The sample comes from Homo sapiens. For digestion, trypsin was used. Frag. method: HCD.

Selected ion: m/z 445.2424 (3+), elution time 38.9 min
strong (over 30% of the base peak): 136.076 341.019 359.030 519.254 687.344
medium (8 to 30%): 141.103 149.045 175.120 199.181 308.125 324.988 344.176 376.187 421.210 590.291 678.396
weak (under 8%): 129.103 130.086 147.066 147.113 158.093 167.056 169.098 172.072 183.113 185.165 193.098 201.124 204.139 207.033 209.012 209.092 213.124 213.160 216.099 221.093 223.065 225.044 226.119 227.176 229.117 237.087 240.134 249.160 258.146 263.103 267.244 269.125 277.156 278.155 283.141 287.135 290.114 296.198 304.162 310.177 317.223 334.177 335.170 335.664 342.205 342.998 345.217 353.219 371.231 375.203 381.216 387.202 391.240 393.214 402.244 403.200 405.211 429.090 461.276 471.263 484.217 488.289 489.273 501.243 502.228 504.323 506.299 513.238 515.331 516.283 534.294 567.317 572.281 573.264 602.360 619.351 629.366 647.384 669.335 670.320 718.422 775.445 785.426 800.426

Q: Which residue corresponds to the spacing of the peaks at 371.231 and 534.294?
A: Observed difference: 163.063. Matching residue: tyrosine (Y). Residue mass: 163.063.

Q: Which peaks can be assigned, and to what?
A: 175.12 -> y1 +R, 304.16 -> y2 +E, 405.21 -> y3 +T, 519.25 -> y4 +N, 590.29 -> y5 +A, 687.34 -> y6 +P, 344.18 -> y6^2, 800.43 -> y7 +L, 227.18 -> b2 +LL, 371.23 -> b4 +SG, 534.29 -> b5 +Y, 647.38 -> b6 +L, 158.09 -> y1-17, 287.14 -> y2-17, 387.20 -> y3-18, 501.24 -> y4-18, 502.23 -> y4-17, 572.28 -> y5-18, 573.26 -> y5-17, 669.34 -> y6-18, 670.32 -> y6-17, 335.17 -> y6-18^2, 335.66 -> y6-17^2, 296.20 -> b3-18, 353.22 -> b4-18, 516.28 -> b5-18, 629.37 -> b6-18, 199.18 -> a2, 506.30 -> a5, 240.13 -> internal-LSG-18, 258.15 -> internal-LSG, 283.14 -> internal-PAN, 290.11 -> internal-SGY-18, 308.13 -> internal-SGY, 334.18 -> internal-GYL, 421.21 -> internal-LSGY, 136.08 -> imm Y

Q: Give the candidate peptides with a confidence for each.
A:
- LLSGYLPANTER (near certain, 99%)

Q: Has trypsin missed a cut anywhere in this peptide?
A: It has none.